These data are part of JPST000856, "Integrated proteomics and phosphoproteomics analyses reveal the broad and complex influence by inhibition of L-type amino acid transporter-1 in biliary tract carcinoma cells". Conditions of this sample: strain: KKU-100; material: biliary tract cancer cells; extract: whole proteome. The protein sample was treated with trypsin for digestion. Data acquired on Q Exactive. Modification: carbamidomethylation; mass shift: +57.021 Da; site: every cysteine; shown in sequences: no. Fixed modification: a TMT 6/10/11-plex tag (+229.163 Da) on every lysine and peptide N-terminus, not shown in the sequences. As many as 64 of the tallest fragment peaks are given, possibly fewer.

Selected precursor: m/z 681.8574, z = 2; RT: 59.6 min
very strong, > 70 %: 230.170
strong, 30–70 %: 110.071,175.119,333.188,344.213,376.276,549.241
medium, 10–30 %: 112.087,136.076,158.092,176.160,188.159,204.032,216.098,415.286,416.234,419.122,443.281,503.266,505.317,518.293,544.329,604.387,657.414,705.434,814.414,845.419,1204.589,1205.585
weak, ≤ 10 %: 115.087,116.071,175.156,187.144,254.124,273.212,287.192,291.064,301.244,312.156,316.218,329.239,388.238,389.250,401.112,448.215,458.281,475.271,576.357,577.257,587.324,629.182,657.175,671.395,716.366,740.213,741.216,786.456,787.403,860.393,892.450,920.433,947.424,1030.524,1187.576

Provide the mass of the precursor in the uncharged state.
M = (m/z − 1.00728) × 2 = 1361.700 Da.

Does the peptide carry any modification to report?
Modifications to report: none.

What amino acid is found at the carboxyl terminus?
Arginine, symbol R.

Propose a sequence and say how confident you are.
NVTLEEDGTR (prob. 99%)

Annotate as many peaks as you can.
imm. R-NH3: 112.09
y1-NH3: 158.09
y1: 175.12
intact tag: 230.17
a1: 316.22
y3: 333.19
b1: 344.21
a2: 415.29
b2: 443.28
y4: 448.22
b3: 544.33
y5: 577.26
b4: 657.41
b5: 786.46
y8: 920.43
b7: 1030.52

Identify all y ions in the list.
y1, y3, y4, y5 and y8.